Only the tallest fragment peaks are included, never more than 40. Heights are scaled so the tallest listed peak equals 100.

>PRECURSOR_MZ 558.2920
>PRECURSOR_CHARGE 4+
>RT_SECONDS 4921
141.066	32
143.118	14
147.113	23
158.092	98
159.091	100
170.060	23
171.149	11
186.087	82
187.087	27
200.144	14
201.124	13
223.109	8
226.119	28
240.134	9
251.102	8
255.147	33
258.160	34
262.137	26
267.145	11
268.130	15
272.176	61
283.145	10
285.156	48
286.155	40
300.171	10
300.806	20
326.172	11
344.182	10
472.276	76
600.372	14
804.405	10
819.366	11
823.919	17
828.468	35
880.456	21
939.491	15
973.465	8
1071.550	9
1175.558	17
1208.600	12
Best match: NAVWLSTIHHDQPMKPLDK
ID confidence: 99%
Close rivals: none in contention
PTMs: none | Formula: C100H156N28O28S | Precursor error: +1.1 ppm | Explained intensity: 75%
Explained peaks: 147.113 (y1), 158.092 (a2), 159.091 (imm. W), 186.087 (b2), 201.124 (internal LS), 226.119 (internal QP), 258.160 (internal VW-CO), 262.137 (y2), 267.145 (b3-H2O), 268.130 (b3-NH3), 272.176 (internal WL-CO), 285.156 (b3), 286.155 (internal VW), 300.171 (internal WL), 326.172 (internal PLD), 472.276 (y4), 600.372 (y5), 823.919 (y14++), 828.468 (y7), 880.456 (y15++), 939.491 (y8-NH3), 1071.550 (y9), 1208.600 (y10)

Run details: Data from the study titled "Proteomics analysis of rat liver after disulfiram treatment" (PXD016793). Organism: Rattus norvegicus. The sample: strain: Sprague-Dawley; material: liver; treatment: none (standard diet alone); dose: 0 mg/kg body weight; medium: standard diet; time: 12 weeks. The protease here was trypsin. Acquisition: HCD on Q Exactive.